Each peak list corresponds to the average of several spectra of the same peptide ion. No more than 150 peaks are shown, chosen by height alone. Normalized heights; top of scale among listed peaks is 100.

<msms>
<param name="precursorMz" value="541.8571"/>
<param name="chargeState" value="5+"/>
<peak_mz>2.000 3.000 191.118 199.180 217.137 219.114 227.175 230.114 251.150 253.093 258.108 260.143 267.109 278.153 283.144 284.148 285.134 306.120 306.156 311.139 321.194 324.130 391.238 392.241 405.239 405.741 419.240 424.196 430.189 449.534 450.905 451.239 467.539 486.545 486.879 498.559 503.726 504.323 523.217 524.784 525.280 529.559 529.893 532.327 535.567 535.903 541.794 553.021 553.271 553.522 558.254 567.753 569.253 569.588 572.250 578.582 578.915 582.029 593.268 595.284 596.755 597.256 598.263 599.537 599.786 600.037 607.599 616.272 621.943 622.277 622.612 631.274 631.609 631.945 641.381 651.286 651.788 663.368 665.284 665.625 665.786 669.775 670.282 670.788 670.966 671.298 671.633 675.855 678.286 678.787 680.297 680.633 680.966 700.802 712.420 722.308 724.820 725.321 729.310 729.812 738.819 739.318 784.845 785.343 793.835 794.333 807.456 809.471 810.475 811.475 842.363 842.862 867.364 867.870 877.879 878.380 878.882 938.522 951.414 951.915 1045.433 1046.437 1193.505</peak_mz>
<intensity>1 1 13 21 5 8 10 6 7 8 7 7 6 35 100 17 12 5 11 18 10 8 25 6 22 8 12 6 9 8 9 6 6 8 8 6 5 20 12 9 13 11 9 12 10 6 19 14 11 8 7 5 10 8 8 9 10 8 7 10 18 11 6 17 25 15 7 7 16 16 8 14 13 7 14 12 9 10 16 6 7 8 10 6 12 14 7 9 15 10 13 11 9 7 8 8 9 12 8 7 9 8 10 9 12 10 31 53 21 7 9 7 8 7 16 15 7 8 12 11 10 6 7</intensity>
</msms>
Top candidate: YFADHETGRYDFHQEPAHILMK
Match probability: 80%
Competing matches: YFADHETGRYN[Deamidated]FHQEPAHILMK (5%)
Assignments under the best match: 278.153: y(2), 391.238: y(3), 504.323: y(4), 641.381: y(5), 321.194: y(5)^2, 712.420: y(6), 809.471: y(7), 405.239: y(7)^2, 938.522: y(8), 675.855: y(11)^2, 450.905: y(11)^3, 311.139: b(2), 678.286: b(11)^2, 665.284: b(16)^3, 260.143: y(2)-H2O, 524.784: y(9)-H2O^2, 525.280: y(9)-NH3^2, 669.775: b(11)-NH3^2, 283.144: a(2), 306.156: PAH internal, 324.130: ADH internal, 419.240: PAHI internal, 532.327: PAHIL internal, 663.368: PAHILM internal, 284.148: a(2) iso1, 392.241: y(3) iso1, 405.741: y(7)^2 iso1, 451.239: y(11)^3 iso1, 665.625: b(16)^3 iso1, 670.282: b(11)-NH3^2 iso1, 670.788: b(11)-NH3^2 iso2, 678.787: b(11)^2 iso1, 810.475: y(7) iso1, 811.475: y(7) iso2

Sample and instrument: Source species: Escherichia coli. The fragmentation method was HCD.